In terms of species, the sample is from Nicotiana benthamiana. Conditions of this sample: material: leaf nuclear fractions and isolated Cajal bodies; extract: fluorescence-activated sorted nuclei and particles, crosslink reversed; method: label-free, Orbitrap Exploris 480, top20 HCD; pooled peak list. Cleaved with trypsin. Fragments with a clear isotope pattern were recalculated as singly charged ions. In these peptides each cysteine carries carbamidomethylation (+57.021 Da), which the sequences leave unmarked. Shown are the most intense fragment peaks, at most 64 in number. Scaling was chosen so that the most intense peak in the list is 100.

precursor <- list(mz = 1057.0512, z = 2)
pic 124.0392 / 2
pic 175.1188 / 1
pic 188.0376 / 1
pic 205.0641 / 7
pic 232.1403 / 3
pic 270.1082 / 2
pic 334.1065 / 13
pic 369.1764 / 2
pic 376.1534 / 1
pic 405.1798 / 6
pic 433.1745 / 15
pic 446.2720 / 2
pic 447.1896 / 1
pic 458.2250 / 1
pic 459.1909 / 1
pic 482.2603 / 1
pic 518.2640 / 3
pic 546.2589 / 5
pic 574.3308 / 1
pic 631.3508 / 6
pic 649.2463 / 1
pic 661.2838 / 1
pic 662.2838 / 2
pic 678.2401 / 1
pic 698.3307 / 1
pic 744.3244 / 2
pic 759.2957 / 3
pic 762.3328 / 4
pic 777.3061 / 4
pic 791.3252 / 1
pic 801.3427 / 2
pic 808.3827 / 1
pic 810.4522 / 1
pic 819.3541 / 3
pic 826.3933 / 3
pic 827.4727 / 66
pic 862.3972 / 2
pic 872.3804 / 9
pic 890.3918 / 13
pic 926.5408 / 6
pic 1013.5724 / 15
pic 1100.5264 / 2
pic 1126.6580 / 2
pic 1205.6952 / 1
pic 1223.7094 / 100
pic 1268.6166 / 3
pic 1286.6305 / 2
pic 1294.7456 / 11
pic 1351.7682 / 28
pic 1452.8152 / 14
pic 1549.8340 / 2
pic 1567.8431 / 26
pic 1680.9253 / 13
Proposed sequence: GM(ox)EVIDTGAPISVPVGGATLGR 0.99
Modified residues: oxidation on M2
Intensity explained: 95%
Cleavages seen: 17 of 21
Measured neutral mass: 2112.088 Da
Order not shown by the fragments: G1-M2, P14-V15, G17-A18, T19-L20
Explained peaks:
175.1188,y1
232.1403,y2
446.2720,y4
574.3308,y6
631.3508,y7
827.4727,y9
926.5408,y10
1013.5724,y11
1126.6580,y12
1223.7094,y13
1294.7456,y14
1351.7682,y15
1452.8152,y16
1567.8431,y17
1680.9253,y18
205.0641,b2
334.1065,b3
433.1745,b4
546.2589,b5
661.2838,b6
762.3328,b7
819.3541,b8
890.3918,b9
1100.5264,b11
1286.6305,b13
810.4522,y9-NH3
1205.6952,y13-H2O
1549.8340,y17-H2O
270.1082,b3-CH4SO
369.1764,b4-CH4SO
482.2603,b5-CH4SO
698.3307,b7-CH4SO
744.3244,b7-H2O
801.3427,b8-H2O
826.3933,b9-CH4SO
872.3804,b9-H2O
1268.6166,b13-H2O
405.1798,a4
518.2640,a5
862.3972,a9
376.1534,internal-M(ox)EV